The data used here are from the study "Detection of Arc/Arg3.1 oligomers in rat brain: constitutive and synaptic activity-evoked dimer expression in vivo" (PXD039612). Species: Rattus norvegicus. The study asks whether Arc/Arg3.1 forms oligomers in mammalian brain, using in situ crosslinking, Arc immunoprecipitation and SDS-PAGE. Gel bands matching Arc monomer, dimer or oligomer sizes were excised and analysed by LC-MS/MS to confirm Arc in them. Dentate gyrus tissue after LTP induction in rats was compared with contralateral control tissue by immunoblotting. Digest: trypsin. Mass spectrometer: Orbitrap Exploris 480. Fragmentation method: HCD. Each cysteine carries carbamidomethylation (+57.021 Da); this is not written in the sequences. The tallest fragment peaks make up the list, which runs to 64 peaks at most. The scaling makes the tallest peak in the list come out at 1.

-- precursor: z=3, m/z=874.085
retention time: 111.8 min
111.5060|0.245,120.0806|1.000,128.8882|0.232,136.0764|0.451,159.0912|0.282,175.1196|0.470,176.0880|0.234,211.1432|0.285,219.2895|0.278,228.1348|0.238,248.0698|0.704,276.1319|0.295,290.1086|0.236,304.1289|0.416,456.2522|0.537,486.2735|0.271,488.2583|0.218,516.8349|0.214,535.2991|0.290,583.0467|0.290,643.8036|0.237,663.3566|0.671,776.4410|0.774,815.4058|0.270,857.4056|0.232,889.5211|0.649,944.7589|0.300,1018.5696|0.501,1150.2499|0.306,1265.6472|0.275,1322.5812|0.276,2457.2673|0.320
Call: SCFQPLFQFGDM(+15.99)QEIIQNFVR (confidence 0.90)
Modifications: oxidation on M12; Chemical formula: C118H174N30O34S2; Calculated monoisotopic mass: 2619.2250 Da; Explained intensity: 49%; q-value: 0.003; From protein: Protein NDRG2 (Ndrg2, Q8VBU2); Protein positions: 77-97; Residues the ladder does not order: S1-C2, F3-Q13, N18-V20
Annotated peaks:
120.0806,imm. F
175.1196,y1
211.1432,int. PL
248.0698,b2
276.1319,int. FQ
486.2735,int. FQPL
535.2991,y4
663.3566,y5
776.4410,y6
889.5211,y7
1018.5696,y8